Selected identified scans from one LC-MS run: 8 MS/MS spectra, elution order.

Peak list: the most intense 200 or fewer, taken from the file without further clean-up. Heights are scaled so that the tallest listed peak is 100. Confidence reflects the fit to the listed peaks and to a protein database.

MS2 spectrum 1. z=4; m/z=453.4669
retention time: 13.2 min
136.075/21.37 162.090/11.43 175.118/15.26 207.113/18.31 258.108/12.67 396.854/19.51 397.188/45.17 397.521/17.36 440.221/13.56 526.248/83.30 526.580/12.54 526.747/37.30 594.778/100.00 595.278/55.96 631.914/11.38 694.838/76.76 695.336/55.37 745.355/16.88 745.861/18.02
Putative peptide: FSSTSIHGDREQYQR
Conf.: 90%
Fragment ions: Imm-Y at 136.075; y1 at 175.118; a2 at 207.113; internal EQ at 258.108; y9+++ at 396.854; y6++ at 440.221; y8++ at 526.248; y8++ isotope at 526.747; y9++ at 594.778; y9++ isotope at 595.278; y11++ at 694.838; y11++ isotope at 695.336; y12++ at 745.355; y12++ isotope at 745.861

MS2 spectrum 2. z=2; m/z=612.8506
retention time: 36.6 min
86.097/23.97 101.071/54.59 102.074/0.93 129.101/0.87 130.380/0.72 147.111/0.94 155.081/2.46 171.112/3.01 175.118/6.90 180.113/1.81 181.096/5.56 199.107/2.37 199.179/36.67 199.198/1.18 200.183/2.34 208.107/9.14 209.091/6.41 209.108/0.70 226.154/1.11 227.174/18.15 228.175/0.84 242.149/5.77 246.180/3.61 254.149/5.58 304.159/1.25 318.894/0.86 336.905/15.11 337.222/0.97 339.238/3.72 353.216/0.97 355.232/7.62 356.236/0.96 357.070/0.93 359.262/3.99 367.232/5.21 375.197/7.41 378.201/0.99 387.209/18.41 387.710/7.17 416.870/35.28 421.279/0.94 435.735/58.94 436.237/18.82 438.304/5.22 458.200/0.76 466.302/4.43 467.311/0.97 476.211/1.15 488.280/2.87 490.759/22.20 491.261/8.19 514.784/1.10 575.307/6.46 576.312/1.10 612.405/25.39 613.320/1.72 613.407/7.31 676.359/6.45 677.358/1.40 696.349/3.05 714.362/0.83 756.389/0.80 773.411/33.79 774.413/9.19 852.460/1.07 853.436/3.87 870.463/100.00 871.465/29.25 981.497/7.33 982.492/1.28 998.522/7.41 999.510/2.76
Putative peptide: LLQPPTSLAER
Conf.: 99%
Fragment ions: Imm-L/I at 86.097; Imm-Q at 101.071; Imm-Q isotope at 102.074; internal PT-CO at 171.112; y1 at 175.118; internal PT-H2O at 181.096; internal PT at 199.107; a2 at 199.179; a2 isotope at 200.183; b2 at 227.174; b2 isotope at 228.175; internal LQ at 242.149; y2 at 304.159; b3-H2O at 337.222; b3 at 355.232; b3 isotope at 356.236; y3 at 375.197; y7-H2O++ at 378.201; y7++ at 387.209; y7++ isotope at 387.710; y8++ at 435.735; y8++ isotope at 436.237; y4 at 488.280; y9-H2O++ at 490.759; y9-H2O++ isotope at 491.261; y5 at 575.307; y5 isotope at 576.312; y6 at 676.359; y6 isotope at 677.358; y7-NH3 at 756.389; y7 at 773.411; y7 isotope at 774.413; y8-H2O at 852.460; y8-NH3 at 853.436; y8 at 870.463; y8 isotope at 871.465; y9-NH3 at 981.497; y9-NH3 isotope at 982.492; y9 at 998.522

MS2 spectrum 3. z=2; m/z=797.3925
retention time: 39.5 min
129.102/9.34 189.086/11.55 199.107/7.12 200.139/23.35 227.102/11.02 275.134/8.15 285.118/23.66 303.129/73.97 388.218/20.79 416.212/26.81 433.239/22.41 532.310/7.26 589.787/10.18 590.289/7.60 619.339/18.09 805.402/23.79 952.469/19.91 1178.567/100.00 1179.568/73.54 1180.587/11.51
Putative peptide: TSNLPEFGESVGAASK
Conf.: 99%
Fragment ions: y1-H2O at 129.102; b2 at 189.086; internal PE-CO at 199.107; internal PE at 227.102; a3 at 275.134; b3-H2O at 285.118; b3 at 303.129; a4 at 388.218; b4 at 416.212; y5 at 433.239; y6 at 532.310; y12++ at 589.787; y12++ isotope at 590.289; y7 at 619.339; y9 at 805.402; y10 at 952.469; y12 at 1178.567; y12 isotope at 1179.568

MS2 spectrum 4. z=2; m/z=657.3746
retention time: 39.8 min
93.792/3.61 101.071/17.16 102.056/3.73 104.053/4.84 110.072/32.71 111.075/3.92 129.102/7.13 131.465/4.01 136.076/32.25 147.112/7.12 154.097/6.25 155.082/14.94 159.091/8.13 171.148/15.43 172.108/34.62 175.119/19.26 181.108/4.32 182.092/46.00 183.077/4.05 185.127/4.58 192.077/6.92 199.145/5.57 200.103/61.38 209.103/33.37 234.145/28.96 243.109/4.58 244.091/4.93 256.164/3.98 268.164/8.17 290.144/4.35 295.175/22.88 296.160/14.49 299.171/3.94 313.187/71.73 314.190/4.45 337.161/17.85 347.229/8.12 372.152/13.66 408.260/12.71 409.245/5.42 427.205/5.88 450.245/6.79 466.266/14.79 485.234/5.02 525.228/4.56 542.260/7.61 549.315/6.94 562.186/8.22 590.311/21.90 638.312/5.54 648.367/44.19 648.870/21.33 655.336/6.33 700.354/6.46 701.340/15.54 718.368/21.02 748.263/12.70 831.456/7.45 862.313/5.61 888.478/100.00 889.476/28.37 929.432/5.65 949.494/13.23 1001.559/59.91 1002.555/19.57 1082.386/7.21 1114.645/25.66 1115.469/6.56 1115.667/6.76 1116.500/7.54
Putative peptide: QAILGIQNEISK
Conf.: 99%
Fragment ions: a1 at 101.071; Imm-E at 102.056; y1-H2O at 129.102; y1 at 147.112; a2 at 172.108; b2-H2O at 182.092; b2-NH3 at 183.077; internal AI at 185.127; b2 at 200.103; y2 at 234.145; internal QN at 243.109; internal NE at 244.091; b3-H2O at 295.175; b3-NH3 at 296.160; internal GIQ at 299.171; b3 at 313.187; b3 isotope at 314.190; y3 at 347.229; internal QNE at 372.152; b4-H2O at 408.260; b4-NH3 at 409.245; b5-NH3 at 466.266; internal IQNE at 485.234; y10-NH3++ at 549.315; y5 at 590.311; precursor-H2O++ at 648.367; precursor-H2O++ isotope at 648.870; y6-NH3 at 701.340; y6 at 718.368; y7 at 831.456; y8 at 888.478; y8 isotope at 889.476; y9 at 1001.559; y9 isotope at 1002.555; y10 at 1114.645

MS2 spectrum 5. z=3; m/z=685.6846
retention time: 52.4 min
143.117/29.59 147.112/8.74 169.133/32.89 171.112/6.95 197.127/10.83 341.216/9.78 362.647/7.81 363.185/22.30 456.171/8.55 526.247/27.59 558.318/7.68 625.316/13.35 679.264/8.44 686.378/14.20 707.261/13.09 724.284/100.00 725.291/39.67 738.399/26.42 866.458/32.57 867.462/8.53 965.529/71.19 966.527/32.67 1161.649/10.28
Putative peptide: AVPQDDGPNPVVQIVYSEK
Conf.: 99%
Fragment ions: a2 at 143.117; y1 at 147.112; internal VP-CO at 169.133; b2 at 171.112; internal VP at 197.127; internal VQI at 341.216; y3 at 363.185; internal PQDD at 456.171; y4 at 526.247; y5 at 625.316; y6 at 738.399; y7 at 866.458; y7 isotope at 867.462; y8 at 965.529; y8 isotope at 966.527; y10 at 1161.649

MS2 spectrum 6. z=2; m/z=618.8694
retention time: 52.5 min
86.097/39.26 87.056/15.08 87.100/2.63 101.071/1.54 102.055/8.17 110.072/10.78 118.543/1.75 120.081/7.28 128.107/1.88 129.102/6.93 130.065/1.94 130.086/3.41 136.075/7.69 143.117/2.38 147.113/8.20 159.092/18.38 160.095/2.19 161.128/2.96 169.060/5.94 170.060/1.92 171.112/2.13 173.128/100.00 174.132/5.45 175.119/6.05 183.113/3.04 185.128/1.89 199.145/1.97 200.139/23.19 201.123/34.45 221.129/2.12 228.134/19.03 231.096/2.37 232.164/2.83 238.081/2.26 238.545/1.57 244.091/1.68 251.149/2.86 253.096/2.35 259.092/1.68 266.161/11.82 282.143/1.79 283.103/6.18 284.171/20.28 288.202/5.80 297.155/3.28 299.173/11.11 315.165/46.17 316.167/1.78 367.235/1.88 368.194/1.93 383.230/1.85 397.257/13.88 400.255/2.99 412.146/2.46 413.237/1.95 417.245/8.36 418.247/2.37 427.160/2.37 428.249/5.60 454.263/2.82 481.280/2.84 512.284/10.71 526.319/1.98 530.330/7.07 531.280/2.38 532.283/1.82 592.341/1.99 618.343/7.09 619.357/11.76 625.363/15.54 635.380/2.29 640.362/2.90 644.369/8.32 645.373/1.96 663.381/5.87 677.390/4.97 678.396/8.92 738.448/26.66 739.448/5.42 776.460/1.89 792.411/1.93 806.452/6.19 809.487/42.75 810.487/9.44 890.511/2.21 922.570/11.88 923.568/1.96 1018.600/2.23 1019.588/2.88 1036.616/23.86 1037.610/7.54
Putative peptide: SINLALLDLHK
Conf.: 99%
Fragment ions: Imm-L/I at 86.097; Imm-N at 87.056; Imm-L/I isotope at 87.100; Imm-H at 110.072; y1-H2O at 129.102; y1-NH3 at 130.086; y1 at 147.113; a2 at 173.128; a2 isotope at 174.132; b2-H2O at 183.113; internal LA at 185.128; internal IN-CO at 200.139; b2 at 201.123; internal IN at 228.134; internal LH at 251.149; y2-H2O at 266.161; y2 at 284.171; b3-H2O at 297.155; internal NLA at 299.173; b3 at 315.165; b3 isotope at 316.167; y3 at 397.257; a4 at 400.255; internal ALLD at 413.237; b4 at 428.249; b5-H2O at 481.280; y4 at 512.284; y5 at 625.363; y6 at 738.448; y6 isotope at 739.448; y7 at 809.487; y7 isotope at 810.487; y8 at 922.570; y8 isotope at 923.568; y9-H2O at 1018.600; y9-NH3 at 1019.588; y9 at 1036.616; y9 isotope at 1037.610

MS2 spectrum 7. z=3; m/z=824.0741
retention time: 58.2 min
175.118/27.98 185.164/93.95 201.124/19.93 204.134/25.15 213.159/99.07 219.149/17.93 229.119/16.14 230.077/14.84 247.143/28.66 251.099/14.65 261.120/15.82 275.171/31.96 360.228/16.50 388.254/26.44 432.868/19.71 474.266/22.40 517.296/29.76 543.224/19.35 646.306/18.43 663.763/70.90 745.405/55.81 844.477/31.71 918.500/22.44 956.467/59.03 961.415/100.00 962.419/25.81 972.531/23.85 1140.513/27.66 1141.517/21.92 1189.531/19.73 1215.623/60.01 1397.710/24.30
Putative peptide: VILTDANDNPMANEQVEVELAGK
Conf.: 90%
Fragment ions: a2 at 185.164; internal VE-CO at 201.124; y2 at 204.134; b2 at 213.159; internal VE at 229.119; internal ND at 230.077; y3 at 275.171; y4 at 388.254; y5 at 517.296; internal PMANE at 543.224; y7 at 745.405; y8 at 844.477; b9 at 956.467; y9 at 972.531; y11 at 1215.623

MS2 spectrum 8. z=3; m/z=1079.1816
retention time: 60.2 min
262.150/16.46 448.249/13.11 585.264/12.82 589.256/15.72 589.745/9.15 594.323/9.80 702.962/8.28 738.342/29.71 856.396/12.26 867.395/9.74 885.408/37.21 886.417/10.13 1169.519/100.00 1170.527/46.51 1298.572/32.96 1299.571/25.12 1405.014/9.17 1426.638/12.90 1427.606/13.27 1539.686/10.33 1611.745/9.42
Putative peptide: EHAETVAFPTGLAATEALQEPTDNMYSVSR
Conf.: 90%
Fragment ions: y2 at 262.150; y4 at 448.249; y10++ at 585.264; b7 at 738.342; y7 at 856.396; b8-H2O at 867.395; b8 at 885.408; b8 isotope at 886.417; y10 at 1169.519; y10 isotope at 1170.527; y11 at 1298.572; y11 isotope at 1299.571; y12 at 1426.638

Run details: The material is from Xenopus laevis. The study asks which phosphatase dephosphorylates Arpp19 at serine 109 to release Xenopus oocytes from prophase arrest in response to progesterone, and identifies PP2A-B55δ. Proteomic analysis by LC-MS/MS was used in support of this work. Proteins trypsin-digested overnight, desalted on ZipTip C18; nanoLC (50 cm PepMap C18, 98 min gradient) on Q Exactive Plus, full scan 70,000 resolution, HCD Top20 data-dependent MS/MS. The protease used was trypsin. Mass spectrometer: Q Exactive Plus.